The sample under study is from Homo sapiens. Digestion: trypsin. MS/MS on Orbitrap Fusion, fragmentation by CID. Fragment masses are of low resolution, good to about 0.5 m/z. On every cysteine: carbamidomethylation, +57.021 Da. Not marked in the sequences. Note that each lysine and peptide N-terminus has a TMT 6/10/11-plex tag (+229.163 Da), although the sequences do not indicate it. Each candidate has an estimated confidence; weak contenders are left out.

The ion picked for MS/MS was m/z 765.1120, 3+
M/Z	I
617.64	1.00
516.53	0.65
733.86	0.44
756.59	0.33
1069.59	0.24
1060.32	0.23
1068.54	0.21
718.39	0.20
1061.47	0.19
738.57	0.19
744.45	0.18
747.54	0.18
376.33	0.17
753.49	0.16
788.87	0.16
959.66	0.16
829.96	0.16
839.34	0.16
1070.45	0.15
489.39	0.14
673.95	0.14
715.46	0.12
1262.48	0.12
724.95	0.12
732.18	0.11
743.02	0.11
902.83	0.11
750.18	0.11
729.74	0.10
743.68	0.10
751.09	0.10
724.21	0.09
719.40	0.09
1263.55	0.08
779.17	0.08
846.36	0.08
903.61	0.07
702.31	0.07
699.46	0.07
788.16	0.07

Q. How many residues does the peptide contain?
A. Length: 14 residues.

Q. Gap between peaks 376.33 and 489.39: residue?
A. The spacing of 113.06 matches leucine or isoleucine (L/I), whose residue mass is 113.08.

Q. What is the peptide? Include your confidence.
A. VEKTDSDLTQTQLK
ID confidence: 0.99

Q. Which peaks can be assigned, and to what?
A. 617.64 is b7++ or y3; 516.53 is b5++; 718.39 is y4; 376.33 is y1; 788.87 is b10++; 959.66 is b13++; 829.96 is b11-H2O++; 839.34 is b11++; 489.39 is y2; 673.95 is b8++; 715.46 is b9-H2O++; 902.83 is b12++; 724.21 is b9++; 719.40 is y4 13C; 846.36 is y5

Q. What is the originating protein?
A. Protein angel homolog 2 (ANGEL2, Q5VTE6), residues 417 to 430.

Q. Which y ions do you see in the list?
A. y1, y2, y4 and y5.